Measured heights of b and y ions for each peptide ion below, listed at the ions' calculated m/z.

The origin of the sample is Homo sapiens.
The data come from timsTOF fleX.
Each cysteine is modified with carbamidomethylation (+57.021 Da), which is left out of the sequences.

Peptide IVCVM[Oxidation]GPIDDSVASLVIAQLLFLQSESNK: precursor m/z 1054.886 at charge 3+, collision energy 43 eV
477.230 52 y_4
564.262 97 y_5
589.824 93 y_10^2
619.294 51 b_5
689.372 92 y_12^2
805.405 68 y_7
952.473 75 y_8
1065.557 100 y_9
1178.642 46 y_10

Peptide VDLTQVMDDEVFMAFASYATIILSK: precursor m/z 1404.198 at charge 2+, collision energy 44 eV
347.229 68 y_3
460.313 100 y_4
573.397 99 y_5
656.361 29 b_6
674.445 93 y_6
745.482 97 y_7
787.402 68 b_7
908.545 78 y_8
995.577 19 y_9
1066.614 82 y_10
1146.498 71 b_10
1213.683 41 y_11
1245.567 57 b_11

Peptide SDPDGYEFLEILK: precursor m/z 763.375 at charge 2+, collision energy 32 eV
373.281 29 y_3
472.167 29 b_5
502.324 100 y_4
615.408 68 y_5
635.231 43 b_6
762.476 15 y_6
764.273 35 b_7
891.519 41 y_7
1024.426 84 b_9
1054.582 29 y_8
1111.603 76 y_9
1226.630 16 y_10
1266.552 59 b_11
1323.683 12 y_11

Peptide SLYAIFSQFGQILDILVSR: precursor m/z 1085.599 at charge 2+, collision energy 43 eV
262.151 72 y_2
435.224 100 b_4
474.303 88 y_4
548.308 49 b_5
702.414 48 y_6
1113.663 61 y_10

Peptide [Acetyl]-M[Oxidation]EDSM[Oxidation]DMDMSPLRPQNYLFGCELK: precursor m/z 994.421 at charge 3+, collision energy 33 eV
434.123 74 b_3
521.155 59 b_4
606.292 50 y_5
684.834 92 y_11^2
753.360 63 y_6
762.885 74 y_12^2
783.217 71 b_6
807.301 90 b_13^2
866.444 50 y_7
867.953 12 y_14^2
911.469 95 y_15^2
914.258 55 b_7
976.990 72 y_16^2
1029.285 36 b_8
1029.507 32 y_8
1034.503 56 y_17^2
1058.410 100 b_17^2
1143.550 58 y_9
1157.537 47 y_19^2
1160.325 31 b_9
1231.055 71 y_20^2
1247.357 32 b_10
1274.571 49 y_21^2
1332.084 49 y_22^2
1368.662 14 y_11
1457.494 51 b_12

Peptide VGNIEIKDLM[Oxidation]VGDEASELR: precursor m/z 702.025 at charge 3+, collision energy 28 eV
488.241 64 y_9^2
504.278 90 y_4
513.267 58 b_5
561.758 50 y_10^2
575.315 20 y_5
614.834 50 b_11^2
643.345 85 b_12^2
796.403 70 y_14^2
800.898 100 b_15^2
819.384 56 y_7
860.925 80 y_15^2
876.406 9 y_8
917.467 10 y_16^2
974.488 59 y_17^2
975.474 46 y_9
982.557 34 b_9
1002.999 67 y_18^2
1129.592 41 b_10
1228.661 9 b_11

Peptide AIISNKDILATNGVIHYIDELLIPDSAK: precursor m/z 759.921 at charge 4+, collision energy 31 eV
484.792 100 b_9^2
517.262 75 y_5
520.311 83 b_10^2
627.856 60 b_12^2
630.346 22 y_6
743.430 35 y_7
813.940 70 y_14^2
830.973 56 b_16^2
855.493 9 b_8
856.514 38 y_8
912.504 54 b_17^2
985.556 35 y_9
999.531 43 y_18^2
1026.560 10 b_19^2
1035.049 75 y_19^2
1091.081 75 b_20^2
1091.591 54 y_20^2
1147.623 70 b_21^2
1148.133 50 y_21^2
1205.647 49 y_22^2

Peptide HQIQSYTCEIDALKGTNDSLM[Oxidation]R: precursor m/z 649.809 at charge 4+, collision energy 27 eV
379.185 61 b_6^2
379.209 28 b_3
429.709 72 b_7^2
435.238 35 y_3
507.267 29 b_4
509.724 45 b_8^2
519.256 41 y_9^2
522.270 52 y_4
574.245 61 b_9^2
575.798 58 y_10^2
594.299 50 b_5
611.316 43 y_11^2
637.297 26 y_5
668.830 95 y_12^2
725.372 100 y_13^2
751.340 38 y_6
757.363 26 b_6
789.893 94 y_14^2
852.388 48 y_7
858.410 58 b_7
869.909 45 y_15^2
872.920 52 b_15^2
909.409 30 y_8
920.432 36 y_16^2
1018.441 18 b_8
1045.480 25 y_18^2
1147.484 33 b_9
1336.653 32 y_12

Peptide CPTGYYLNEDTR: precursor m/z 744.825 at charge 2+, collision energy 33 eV
276.167 84 y_2
359.138 95 b_3
416.160 57 b_4
520.236 100 y_4
579.223 66 b_5
634.279 50 y_5
742.286 81 b_6
747.363 41 y_6
855.371 95 b_7
910.427 71 y_7
969.413 16 b_8
1073.490 43 y_8
1130.511 59 y_9
1213.483 66 b_10
1231.559 76 y_10

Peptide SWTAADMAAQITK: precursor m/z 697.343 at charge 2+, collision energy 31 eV
274.119 42 b_2
361.245 37 y_3
375.166 32 b_3
446.203 28 b_4
489.303 19 y_4
517.241 69 b_5
560.340 38 y_5
631.377 60 y_6
632.267 20 b_6
762.418 33 y_7
763.308 28 b_7
834.345 22 b_8
877.445 20 y_8
905.382 22 b_9
948.482 100 y_9
1019.519 66 y_10
1033.441 5 b_10
1120.567 47 y_11
1146.525 12 b_11

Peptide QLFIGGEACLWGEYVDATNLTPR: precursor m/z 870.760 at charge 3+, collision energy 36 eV
373.219 50 y_3
389.218 57 b_3
486.303 42 y_4
493.767 60 y_9^2
502.302 21 b_4
559.324 46 b_5
575.299 16 y_10^2
600.346 37 y_5
616.345 90 b_6
639.820 53 y_11^2
701.394 50 y_6
745.388 30 b_7
761.370 71 y_13^2
772.431 66 y_7
816.425 38 b_8
817.912 54 y_14^2
887.458 100 y_8
976.456 23 b_9
986.527 71 y_9
1026.478 37 y_18^2
1054.989 43 y_19^2
1089.540 37 b_10
1149.590 57 y_10
1275.619 52 b_11
1278.632 16 y_11
1332.641 21 b_12
1335.654 20 y_12
1461.683 24 b_13

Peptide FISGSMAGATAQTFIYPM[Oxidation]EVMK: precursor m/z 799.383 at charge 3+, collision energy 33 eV
457.212 90 y_7^2
492.245 90 b_5
623.286 64 b_6
653.300 80 y_5
694.323 100 b_7
750.352 29 y_6
751.344 33 b_8
823.402 42 y_14^2
913.416 13 y_7
1026.500 17 y_8
1223.573 35 b_13
1274.616 16 y_10

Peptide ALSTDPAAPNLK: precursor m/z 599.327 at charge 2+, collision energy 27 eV
471.293 44 y_4
488.235 19 b_5
542.330 28 y_5
585.288 34 b_6
613.367 18 y_6
656.325 21 b_7
710.420 100 y_7
727.362 26 b_8
825.446 37 y_8
926.494 60 y_9
1013.526 80 y_10
1051.542 11 b_11

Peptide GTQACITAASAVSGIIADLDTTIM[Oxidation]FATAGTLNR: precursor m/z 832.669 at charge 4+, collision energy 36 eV
358.172 35 b_4
402.246 53 y_3
503.294 78 y_4
518.203 23 b_5
549.274 41 y_10^2
560.315 50 y_5
605.816 100 y_11^2
631.287 65 b_6
631.352 59 y_6
732.335 20 b_7
732.400 61 y_7
764.377 45 y_14^2
803.372 26 b_8
803.437 53 y_8
820.919 45 y_15^2
874.409 53 b_9
913.951 52 y_17^2
950.505 45 y_9
961.441 58 b_10
1032.478 30 b_11
1097.541 98 y_10
1099.062 59 y_21^2
1148.596 29 y_22^2
1218.578 47 b_13
1275.600 10 b_14
1311.673 11 y_12
1412.720 28 y_13